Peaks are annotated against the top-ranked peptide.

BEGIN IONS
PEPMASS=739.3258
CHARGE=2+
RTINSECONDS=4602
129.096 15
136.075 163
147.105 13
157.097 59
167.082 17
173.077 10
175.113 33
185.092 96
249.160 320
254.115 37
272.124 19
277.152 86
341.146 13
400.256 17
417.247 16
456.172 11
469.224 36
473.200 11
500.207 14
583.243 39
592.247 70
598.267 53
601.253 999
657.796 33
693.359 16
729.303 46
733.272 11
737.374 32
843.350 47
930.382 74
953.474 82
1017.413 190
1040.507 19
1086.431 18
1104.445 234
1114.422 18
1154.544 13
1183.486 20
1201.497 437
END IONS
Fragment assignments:
469.224: y3 +YMR
598.267: y4 +Q(+0.98)
729.303: y5 +M
843.350: y6 +N
930.382: y7 +S
1017.413: y8 +S
1104.445: y9 +S
1201.497: y10 +P
601.253: y10²⁺
657.796: y11²⁺ +L
277.152: b2 +YL
500.207: y8-H2O²⁺
1086.431: y9-H2O
1183.486: y10-H2O
592.247: y10-H2O²⁺
249.160: a2
157.097: int. PS-CO
167.082: int. PS-H2O
185.092: int. PS
254.115: int. PSS-H2O
272.124: int. PSS
473.200: int. PSSSN
136.075: Imm-Y
Likeliest peptide: YLPSSSNMQ(+0.98)YMR
P(correct): 0.99
Mods: deamidation on Q9
Calculated mass: 1476.6377 Da
Precursor mass error: -0.5 ppm
Neutral mass: 1476.637 Da
Residues whose order the peaks leave open: Y10-R12

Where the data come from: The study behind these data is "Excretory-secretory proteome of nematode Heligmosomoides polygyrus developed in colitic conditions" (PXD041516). Origin (species): Heligmosomoides polygyrus bakeri. Experimental condition: material: excretory-secretory products; time: L4 stage (6 days post infection). Enzymatic digestion was performed using trypsin. What were the spectra measured on? LTQ Orbitrap Elite.